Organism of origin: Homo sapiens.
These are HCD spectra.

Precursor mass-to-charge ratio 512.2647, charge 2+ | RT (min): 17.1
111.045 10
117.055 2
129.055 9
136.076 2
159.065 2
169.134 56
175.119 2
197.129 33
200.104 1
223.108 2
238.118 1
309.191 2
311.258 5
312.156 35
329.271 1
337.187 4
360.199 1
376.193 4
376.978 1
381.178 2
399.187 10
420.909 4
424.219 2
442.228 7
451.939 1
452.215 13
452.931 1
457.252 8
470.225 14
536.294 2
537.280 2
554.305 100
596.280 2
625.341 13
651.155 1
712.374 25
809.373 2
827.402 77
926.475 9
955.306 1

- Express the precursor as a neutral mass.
  A neutral mass of 1022.515 Da follows from (m/z − 1.00728) × 2.

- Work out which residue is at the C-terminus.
  R (arginine).

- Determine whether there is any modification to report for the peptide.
  Nope.

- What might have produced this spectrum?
  1. PVDSAPPGQR	confident, 99%

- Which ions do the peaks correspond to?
  a2 (169.134); y1 (175.119); b2 (197.129); b3 (312.156); y3 (360.199); b4-18 (381.178); b4 (399.187); a5 (442.228); b5-18 (452.215); y4 (457.252); b5 (470.225); y5-17 (537.280); y5 (554.305); y6 (625.341); y7 (712.374); y8 (827.402); y9 (926.475)

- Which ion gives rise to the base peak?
  At m/z 554.305 the ion is y5, which denotes the last 5 residues (PPGQR), charge 1+.